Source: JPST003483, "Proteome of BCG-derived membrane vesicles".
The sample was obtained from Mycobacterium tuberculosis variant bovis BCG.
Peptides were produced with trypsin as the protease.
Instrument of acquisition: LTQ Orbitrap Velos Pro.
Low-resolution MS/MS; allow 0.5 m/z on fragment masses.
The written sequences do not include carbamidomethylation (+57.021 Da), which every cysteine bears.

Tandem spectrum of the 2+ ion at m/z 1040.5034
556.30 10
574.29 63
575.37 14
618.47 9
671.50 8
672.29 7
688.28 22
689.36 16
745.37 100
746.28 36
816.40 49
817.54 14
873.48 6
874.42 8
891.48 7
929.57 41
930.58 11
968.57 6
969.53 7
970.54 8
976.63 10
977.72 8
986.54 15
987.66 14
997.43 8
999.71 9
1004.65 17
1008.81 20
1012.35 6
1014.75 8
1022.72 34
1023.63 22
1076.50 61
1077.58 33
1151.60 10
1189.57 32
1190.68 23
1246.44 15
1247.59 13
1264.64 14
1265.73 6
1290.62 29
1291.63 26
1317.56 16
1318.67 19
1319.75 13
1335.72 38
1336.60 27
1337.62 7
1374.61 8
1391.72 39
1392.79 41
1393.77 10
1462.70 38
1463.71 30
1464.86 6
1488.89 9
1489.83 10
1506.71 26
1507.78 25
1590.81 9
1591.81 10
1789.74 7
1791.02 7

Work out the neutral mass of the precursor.
The neutral mass is 2078.992 Da, from (m/z − 1.00728) × 2.

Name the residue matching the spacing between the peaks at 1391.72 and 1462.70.
Here the gap is 70.98, a match for alanine (A) with its residue mass of 71.04.

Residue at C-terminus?
Lysine, i.e. K.

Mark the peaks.
* 556.30 = y6-H2O+
* 574.29 = y6+
* 575.37 = y6+ isotope
* 618.47 = b5+
* 688.28 = y7+
* 689.36 = b6+
* 745.37 = y8+
* 746.28 = y8+ isotope
* 816.40 = y9+
* 817.54 = y9+ isotope
* 873.48 = b8-H2O+
* 874.42 = b8-NH3+
* 891.48 = b8+
* 929.57 = y10+
* 930.58 = y10+ isotope
* 986.54 = b9-H2O+
* 1004.65 = b9+
* 1076.50 = y11+
* 1077.58 = y11+ isotope
* 1151.60 = b10+
* 1189.57 = y12+
* 1190.68 = y12+ isotope
* 1264.64 = b11+
* 1265.73 = b11+ isotope
* 1290.62 = y13+
* 1291.63 = y13+ isotope
* 1317.56 = b12-H2O+
* 1318.67 = b12-NH3+
* 1319.75 = b12-NH3+ isotope
* 1335.72 = b12+
* 1336.60 = b12+ isotope
* 1391.72 = y14+
* 1392.79 = b13+
* 1393.77 = b13+ isotope
* 1462.70 = y15+
* 1463.71 = y15+ isotope
* 1506.71 = b14+
* 1507.78 = b14+ isotope
* 1590.81 = y16+
* 1591.81 = y16+ isotope
* 1789.74 = b17+

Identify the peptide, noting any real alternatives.
FNDLQATTLM(+15.99)LAGNPADSGK - 99%

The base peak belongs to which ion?
Identity of m/z 745.37: y8+ - the last 8 residues (GNPADSGK), charge 1+.

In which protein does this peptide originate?
ESX-3 secretion system protein EccC3 (eccC3, P9WNA9), residues 1262 to 1281.